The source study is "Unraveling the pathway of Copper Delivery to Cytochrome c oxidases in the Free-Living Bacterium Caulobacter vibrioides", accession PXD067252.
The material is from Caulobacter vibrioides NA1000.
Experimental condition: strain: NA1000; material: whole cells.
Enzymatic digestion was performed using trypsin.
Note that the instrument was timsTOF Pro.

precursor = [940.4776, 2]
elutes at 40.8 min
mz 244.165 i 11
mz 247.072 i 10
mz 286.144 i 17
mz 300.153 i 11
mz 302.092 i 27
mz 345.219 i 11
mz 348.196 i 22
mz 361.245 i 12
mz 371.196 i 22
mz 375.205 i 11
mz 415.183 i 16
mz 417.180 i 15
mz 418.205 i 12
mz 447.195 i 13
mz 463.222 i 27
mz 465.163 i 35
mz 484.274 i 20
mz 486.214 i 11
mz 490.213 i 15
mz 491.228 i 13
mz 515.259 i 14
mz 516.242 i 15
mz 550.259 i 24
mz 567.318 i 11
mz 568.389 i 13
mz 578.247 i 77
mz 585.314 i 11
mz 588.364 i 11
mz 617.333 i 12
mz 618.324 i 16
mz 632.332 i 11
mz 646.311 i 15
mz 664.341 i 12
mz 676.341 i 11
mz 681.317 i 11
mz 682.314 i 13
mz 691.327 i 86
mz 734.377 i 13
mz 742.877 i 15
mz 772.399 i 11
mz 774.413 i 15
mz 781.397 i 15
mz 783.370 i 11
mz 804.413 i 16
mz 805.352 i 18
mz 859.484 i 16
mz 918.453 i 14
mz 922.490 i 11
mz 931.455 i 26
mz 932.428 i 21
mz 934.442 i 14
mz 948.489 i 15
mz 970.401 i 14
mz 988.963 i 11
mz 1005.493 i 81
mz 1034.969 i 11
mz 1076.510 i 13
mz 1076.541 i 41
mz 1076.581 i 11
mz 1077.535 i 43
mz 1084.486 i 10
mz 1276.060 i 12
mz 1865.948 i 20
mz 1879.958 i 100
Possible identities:
#1 IDGEYLIAGPAYEEIAR (0.99)
Elemental formula: C85H130N20O28 | Mass error: +2.3 ppm | Backbone bonds with an ion: 8 of 16 | Species: Caulobacter vibrioides | Precursor neutral mass: 1878.941 Da | Order not shown by the fragments: I1-G3, P10-Y12, E13-R17
Identified fragments:
mz 244.165 i 11 assignment unassigned
mz 247.072 i 10 assignment unassigned
mz 286.144 i 17 assignment b3
mz 300.153 i 11 assignment unassigned
mz 302.092 i 27 assignment unassigned
mz 345.219 i 11 assignment unassigned
mz 348.196 i 22 assignment unassigned
mz 361.245 i 12 assignment unassigned
mz 371.196 i 22 assignment unassigned
mz 375.205 i 11 assignment unassigned
mz 415.183 i 16 assignment b4
mz 417.180 i 15 assignment unassigned
mz 418.205 i 12 assignment unassigned
mz 447.195 i 13 assignment unassigned
mz 463.222 i 27 assignment internal-GEYL
mz 465.163 i 35 assignment internal-DGEY
mz 484.274 i 20 assignment unassigned
mz 486.214 i 11 assignment unassigned
mz 490.213 i 15 assignment unassigned
mz 491.228 i 13 assignment unassigned
mz 515.259 i 14 assignment unassigned
mz 516.242 i 15 assignment unassigned
mz 550.259 i 24 assignment unassigned
mz 567.318 i 11 assignment unassigned
mz 568.389 i 13 assignment unassigned
mz 578.247 i 77 assignment b5
mz 585.314 i 11 assignment unassigned
mz 588.364 i 11 assignment unassigned
mz 617.333 i 12 assignment y5
mz 618.324 i 16 assignment unassigned
mz 632.332 i 11 assignment unassigned
mz 646.311 i 15 assignment unassigned
mz 664.341 i 12 assignment unassigned
mz 676.341 i 11 assignment unassigned
mz 681.317 i 11 assignment unassigned
mz 682.314 i 13 assignment unassigned
mz 691.327 i 86 assignment b6
mz 734.377 i 13 assignment unassigned
mz 742.877 i 15 assignment unassigned
mz 772.399 i 11 assignment unassigned
mz 774.413 i 15 assignment unassigned
mz 781.397 i 15 assignment unassigned
mz 783.370 i 11 assignment unassigned
mz 804.413 i 16 assignment b7
mz 805.352 i 18 assignment unassigned
mz 859.484 i 16 assignment unassigned
mz 918.453 i 14 assignment unassigned
mz 922.490 i 11 assignment unassigned
mz 931.455 i 26 assignment precursor-H2O++
mz 932.428 i 21 assignment unassigned
mz 934.442 i 14 assignment unassigned
mz 948.489 i 15 assignment y8
mz 970.401 i 14 assignment unassigned
mz 988.963 i 11 assignment unassigned
mz 1005.493 i 81 assignment y9
mz 1034.969 i 11 assignment unassigned
mz 1076.510 i 13 assignment unassigned
mz 1076.541 i 41 assignment y10
mz 1076.581 i 11 assignment unassigned
mz 1077.535 i 43 assignment unassigned
mz 1084.486 i 10 assignment unassigned
mz 1276.060 i 12 assignment unassigned
mz 1865.948 i 20 assignment unassigned
mz 1879.958 i 100 assignment precursor